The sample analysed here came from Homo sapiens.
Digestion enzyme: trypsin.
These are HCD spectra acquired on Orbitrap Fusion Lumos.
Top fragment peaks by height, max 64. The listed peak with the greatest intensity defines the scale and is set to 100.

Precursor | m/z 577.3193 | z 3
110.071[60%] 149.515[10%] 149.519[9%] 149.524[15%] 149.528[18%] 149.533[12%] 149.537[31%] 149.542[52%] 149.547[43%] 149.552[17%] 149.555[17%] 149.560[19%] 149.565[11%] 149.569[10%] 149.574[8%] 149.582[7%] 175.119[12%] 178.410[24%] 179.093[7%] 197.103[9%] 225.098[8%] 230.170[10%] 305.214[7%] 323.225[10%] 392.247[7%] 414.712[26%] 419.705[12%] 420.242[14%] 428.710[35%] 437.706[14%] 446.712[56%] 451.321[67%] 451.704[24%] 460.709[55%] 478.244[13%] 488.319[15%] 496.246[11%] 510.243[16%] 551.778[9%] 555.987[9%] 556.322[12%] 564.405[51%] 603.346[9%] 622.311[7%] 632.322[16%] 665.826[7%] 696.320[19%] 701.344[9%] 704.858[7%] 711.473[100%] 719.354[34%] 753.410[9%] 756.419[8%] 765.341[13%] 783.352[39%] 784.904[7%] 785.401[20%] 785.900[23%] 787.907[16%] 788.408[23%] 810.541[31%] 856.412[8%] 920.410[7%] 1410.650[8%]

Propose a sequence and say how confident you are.
[TMTpro]-DM[Oxidation]ESHVFLK[TMTpro] (confidence 0.99)

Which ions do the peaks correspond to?
451.321: y1; 564.405: y2; 711.473: y3; 810.541: y4; 420.242: b1; 696.320: b3; 783.352: b4; 920.410: b5; 460.709: b5^2+; 510.243: b6^2+; 632.322: b3-CH4SO; 719.354: b4-CH4SO; 765.341: b4-H2O; 856.412: b5-CH4SO; 451.704: b5-H2O^2+; 392.247: a1; 555.987: parent-CH4SO^3+; 110.071: H immonium; 305.214: cleaved tag; 556.322: parent-CH4SO^3+ iso1

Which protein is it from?
Mediator of RNA polymerase II transcription subunit 15 (MED15, Q96RN5), residues 40 to 48.

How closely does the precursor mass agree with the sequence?
The calculated m/z comes out at 577.3195, for an error of -0.3 ppm.

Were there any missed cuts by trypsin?
None present.